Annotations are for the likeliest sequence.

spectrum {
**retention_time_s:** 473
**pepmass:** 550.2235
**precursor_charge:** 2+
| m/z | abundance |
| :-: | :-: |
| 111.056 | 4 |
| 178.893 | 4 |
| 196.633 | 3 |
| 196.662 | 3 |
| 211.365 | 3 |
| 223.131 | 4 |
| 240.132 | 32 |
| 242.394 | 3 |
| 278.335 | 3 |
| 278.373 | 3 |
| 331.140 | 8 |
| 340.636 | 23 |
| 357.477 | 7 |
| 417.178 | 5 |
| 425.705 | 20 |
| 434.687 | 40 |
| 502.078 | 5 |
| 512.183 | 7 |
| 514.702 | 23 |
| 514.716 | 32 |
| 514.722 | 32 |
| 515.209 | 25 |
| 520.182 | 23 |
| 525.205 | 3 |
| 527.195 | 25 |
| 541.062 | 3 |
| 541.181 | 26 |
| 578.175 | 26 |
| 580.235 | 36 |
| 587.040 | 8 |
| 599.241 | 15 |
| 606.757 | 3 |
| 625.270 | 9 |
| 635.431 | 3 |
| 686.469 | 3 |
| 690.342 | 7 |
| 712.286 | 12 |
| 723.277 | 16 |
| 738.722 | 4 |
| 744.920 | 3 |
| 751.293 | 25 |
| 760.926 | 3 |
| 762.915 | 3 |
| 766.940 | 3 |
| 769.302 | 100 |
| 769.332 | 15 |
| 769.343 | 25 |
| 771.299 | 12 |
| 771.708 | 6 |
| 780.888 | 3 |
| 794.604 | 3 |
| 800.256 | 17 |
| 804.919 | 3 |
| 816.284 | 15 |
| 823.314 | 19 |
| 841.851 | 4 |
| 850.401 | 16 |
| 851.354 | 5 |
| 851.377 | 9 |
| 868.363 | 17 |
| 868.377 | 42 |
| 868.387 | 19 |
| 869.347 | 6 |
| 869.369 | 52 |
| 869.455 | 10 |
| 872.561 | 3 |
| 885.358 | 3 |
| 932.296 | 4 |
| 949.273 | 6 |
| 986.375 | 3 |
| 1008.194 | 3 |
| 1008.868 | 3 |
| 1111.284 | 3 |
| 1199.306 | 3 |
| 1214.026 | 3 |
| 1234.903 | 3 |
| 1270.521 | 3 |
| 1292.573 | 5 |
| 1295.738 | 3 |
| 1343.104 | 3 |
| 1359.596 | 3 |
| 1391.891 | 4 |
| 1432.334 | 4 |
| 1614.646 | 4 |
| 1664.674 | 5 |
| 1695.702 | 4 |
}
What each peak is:
m/z 527.20: y3
m/z 712.29: y5
m/z 769.30: y6
m/z 868.38: y7
m/z 434.69: y7^2
m/z 514.70: y8^2
m/z 331.14: b3
m/z 816.28: b7
m/z 851.35: y7-NH3
m/z 515.21: y8^2 iso1
Best match: AC[Carbamidomethyl]VGNAY[Phospho]HK [0.99]
Theoretical neutral mass: 1098.4318 Da; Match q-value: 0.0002

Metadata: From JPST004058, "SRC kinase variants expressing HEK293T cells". The material is from Homo sapiens. The peptides come from proteins digested with trypsin.